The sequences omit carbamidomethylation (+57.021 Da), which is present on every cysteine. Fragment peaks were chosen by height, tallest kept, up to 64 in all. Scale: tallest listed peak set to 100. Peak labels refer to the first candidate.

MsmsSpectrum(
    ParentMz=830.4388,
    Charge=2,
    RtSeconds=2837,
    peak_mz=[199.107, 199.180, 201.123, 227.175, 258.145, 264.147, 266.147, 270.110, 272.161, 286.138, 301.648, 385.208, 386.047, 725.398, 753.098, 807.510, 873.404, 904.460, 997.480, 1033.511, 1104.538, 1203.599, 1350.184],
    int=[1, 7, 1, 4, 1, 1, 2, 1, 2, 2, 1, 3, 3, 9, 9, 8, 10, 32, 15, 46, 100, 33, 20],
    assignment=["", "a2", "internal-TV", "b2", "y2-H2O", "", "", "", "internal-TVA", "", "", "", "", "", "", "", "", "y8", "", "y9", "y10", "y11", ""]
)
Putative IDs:
1. LLETVAETDDALLEK (fairly high, 90%)
Error: +1.0 ppm
Share of listed intensity explained: 73%
Bonds covered: 5 of 14
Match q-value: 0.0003
Protein's organism: Clavibacter nebraskensis
Measured neutral mass: 1658.863 Da

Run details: Source organism: Clavibacter nebraskensis NCPPB 2581. Experimental condition: material: bacterial secretome; strain: DOAB232 (weakly aggressive); medium: tomato xylem sap (non-host). The protease here was trypsin. Measurements were performed with Q Exactive as the instrument.